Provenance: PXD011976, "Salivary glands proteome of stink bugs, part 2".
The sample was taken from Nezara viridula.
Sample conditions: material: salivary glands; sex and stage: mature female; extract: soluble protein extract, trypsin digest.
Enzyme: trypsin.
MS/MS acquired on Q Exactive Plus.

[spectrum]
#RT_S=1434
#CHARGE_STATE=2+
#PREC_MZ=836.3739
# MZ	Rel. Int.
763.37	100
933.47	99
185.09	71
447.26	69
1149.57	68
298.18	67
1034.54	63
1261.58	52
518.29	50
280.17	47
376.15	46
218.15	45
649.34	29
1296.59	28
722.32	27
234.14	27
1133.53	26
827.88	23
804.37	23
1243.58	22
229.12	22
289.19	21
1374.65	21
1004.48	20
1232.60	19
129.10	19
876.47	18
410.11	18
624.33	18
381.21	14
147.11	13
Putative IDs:
#1 LDM[+15.9949]M[+15.9949]DTGLNMAGTAAK [99%]
Elemental formula: C66H114N18O26S3 | Monoisotopic mass: 1670.7314 Da | Precursor mass error: +1.1 ppm | Cleavages seen: 13 of 15 | Protein: Neuropeptide (NEZAVI_LOCUS10464, A0A9P0HGL9) | Species: Nezara viridula | Stretches of unproven order: L1-D2, G12-T13
Fragment matches: y1-H2O (129.10), y1 (147.11), y2 (218.15), b2 (229.12), y3 (289.19), b3 (376.15), internal DM[+15.9949]M[+15.9949] (410.11), y5 (447.26), y6 (518.29), y7 (649.34), y14^2+ (722.32), y8 (763.37), prec-CH4SO^2+ (804.37), y9 (876.47), y10 (933.47), y11 (1034.54), y12 (1149.57), y13 (1296.59)